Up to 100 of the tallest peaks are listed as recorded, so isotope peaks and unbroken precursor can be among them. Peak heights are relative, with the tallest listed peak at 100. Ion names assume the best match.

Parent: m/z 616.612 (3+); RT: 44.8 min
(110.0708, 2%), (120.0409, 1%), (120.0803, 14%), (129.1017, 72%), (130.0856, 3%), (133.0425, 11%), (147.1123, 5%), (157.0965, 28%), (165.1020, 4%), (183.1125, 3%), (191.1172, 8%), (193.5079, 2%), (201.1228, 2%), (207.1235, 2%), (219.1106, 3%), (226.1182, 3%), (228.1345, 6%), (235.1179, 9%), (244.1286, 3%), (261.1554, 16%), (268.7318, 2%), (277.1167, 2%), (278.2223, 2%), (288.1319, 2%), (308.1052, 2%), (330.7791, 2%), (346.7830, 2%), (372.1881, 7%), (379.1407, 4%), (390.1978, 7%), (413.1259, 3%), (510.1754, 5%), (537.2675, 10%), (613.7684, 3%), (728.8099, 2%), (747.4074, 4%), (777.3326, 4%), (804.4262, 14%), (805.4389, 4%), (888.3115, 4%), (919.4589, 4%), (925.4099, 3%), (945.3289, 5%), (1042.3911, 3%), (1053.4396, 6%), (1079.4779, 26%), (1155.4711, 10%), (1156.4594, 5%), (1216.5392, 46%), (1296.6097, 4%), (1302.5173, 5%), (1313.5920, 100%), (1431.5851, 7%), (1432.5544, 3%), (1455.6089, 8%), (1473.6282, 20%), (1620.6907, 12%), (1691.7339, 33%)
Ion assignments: 1313.5920 [y11]; 129.1017 [a2]; 1216.5392 [y10]; 1691.7339 [y14]; 157.0965 [b2]; 1079.4779 [y9]; 1473.6282 [y12]; 261.1554 [y2]; 804.4262 [y7]; 120.0803 [F immonium]; 1620.6907 [y13]; 133.0425 [C(cam) immonium]; 537.2675 [y4]; 235.1179 [internal PH]; 191.1172 [internal AF-CO]; 1455.6089 [y12-H2O]; 390.1978 [y3]; 372.1881 [y3-H2O]; 228.1345 [b3]; 147.1123 [y1]; 510.1754 [internal PHC[Carbamidomethyl]D]; 919.4589 [y8]; 747.4074 [y6]; 379.1407 [internal AFC[Carbamidomethyl]]; 244.1286 [y2-NH3]; 130.0856 [y1-NH3]; 413.1259 [internal HC[Carbamidomethyl]D]; 219.1106 [internal AF]; 207.1235 [internal PH-CO]; 308.1052 [internal FC[Carbamidomethyl]]; 277.1167 [internal FE]; 110.0708 [H immonium]; 728.8099 [y12-NH3^2]
Peptide: GVAFC[Carbamidomethyl]PHC[Carbamidomethyl]DGPLFENK [99%]
Share of listed intensity explained: 85%; Cleavages seen: 13 of 15; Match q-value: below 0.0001

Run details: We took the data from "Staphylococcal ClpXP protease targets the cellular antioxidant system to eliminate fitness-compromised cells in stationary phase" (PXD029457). Sampled organism(s): Staphylococcus aureus. The study asks how Staphylococcus aureus maintains population fitness in stationary phase after growth with excess glucose, proposing that acetate-induced protein damage triggers ClpXP-dependent cell death by degrading antioxidant capacity. Proteomes of a clpP mutant and wild type were compared in stationary phase, with three biological replicates per group. Digest: trypsin. Instrument for these spectra: Orbitrap Fusion Lumos.